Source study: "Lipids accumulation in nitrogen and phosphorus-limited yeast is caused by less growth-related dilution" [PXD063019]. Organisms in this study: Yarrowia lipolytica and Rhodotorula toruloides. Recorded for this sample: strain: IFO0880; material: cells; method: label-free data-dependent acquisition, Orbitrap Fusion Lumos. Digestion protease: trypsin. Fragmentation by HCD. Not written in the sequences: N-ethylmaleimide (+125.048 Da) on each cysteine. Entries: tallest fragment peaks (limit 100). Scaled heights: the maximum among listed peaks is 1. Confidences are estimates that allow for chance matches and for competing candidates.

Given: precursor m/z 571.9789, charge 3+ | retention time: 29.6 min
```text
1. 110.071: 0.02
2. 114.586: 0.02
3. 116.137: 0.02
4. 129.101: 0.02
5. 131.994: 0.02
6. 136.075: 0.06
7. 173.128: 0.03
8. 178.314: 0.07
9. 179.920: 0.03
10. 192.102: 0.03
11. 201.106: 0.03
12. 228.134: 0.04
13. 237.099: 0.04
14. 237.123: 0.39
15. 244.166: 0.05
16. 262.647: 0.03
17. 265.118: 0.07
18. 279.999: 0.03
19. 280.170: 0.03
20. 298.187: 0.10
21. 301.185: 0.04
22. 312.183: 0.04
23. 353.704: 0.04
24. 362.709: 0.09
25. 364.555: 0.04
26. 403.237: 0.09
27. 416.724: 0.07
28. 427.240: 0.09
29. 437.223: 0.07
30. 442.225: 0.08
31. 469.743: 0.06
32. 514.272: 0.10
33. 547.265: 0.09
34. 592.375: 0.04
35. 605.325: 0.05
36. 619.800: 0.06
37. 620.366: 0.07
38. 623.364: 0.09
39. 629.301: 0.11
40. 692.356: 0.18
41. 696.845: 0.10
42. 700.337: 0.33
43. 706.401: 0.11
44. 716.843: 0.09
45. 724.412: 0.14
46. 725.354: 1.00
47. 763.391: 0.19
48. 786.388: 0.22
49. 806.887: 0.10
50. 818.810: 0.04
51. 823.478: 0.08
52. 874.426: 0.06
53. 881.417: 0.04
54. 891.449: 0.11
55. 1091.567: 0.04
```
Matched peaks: y1-H2O at 129.101; b5²⁺ at 262.647; b6²⁺ at 312.183; b7-H2O²⁺ at 353.704; b7²⁺ at 362.709; b8-H2O²⁺ at 403.237; b4 at 427.240; y10-H2O²⁺ at 437.223; y7 at 605.325; b6 at 623.364; y8 at 692.356; b7-H2O at 706.401; b7 at 724.412; y9 at 763.391; b8 at 823.478; y10-NH3 at 874.426; y10 at 891.449; y12 at 1091.567
Interpretation: GRVNPVTVQASTSAAGAK
Posterior probability: 0.90
Modified residues: none | Calculated monoisotopic mass: 1712.9169 Da | Precursor error: -1.2 ppm | Backbone bonds with an ion: 8 of 17 | Neutral mass: 1712.915 Da | Order taken from the database: G1-N4, T12-K18